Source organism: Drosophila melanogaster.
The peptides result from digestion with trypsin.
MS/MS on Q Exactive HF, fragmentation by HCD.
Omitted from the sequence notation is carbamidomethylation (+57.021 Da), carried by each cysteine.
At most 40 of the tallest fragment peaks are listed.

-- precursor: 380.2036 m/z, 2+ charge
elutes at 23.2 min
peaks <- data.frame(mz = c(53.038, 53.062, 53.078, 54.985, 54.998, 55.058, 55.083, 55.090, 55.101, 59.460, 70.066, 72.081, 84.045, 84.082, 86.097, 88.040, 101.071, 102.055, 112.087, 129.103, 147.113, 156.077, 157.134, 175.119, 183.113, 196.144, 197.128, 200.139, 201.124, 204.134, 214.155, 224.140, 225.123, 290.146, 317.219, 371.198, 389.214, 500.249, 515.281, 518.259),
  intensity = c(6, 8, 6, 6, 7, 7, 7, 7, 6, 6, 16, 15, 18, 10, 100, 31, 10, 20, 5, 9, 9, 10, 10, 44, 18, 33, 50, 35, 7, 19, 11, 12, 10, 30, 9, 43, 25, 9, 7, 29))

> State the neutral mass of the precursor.
In daltons, 758.393, from (m/z − 1.00728) × 2.

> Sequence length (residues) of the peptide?
Peptide length = 7 residues.

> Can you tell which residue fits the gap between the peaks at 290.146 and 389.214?
Gap of 99.068 observed, consistent with residue mass 99.068 for valine (V).

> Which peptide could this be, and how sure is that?
IGAEVDR
How sure: very likely

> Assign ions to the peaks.
86.10 = immonium L/I, 175.12 = y1, 371.20 = b4, 88.04 = immonium D, 290.15 = y2, 518.26 = y4, 389.21 = y3, 102.06 = immonium E, 84.05 = immonium E-H2O, 72.08 = immonium V, 224.14 = b3-H2O, 214.16 = a3, 500.25 = y4-H2O, 112.09 = immonium R-NH3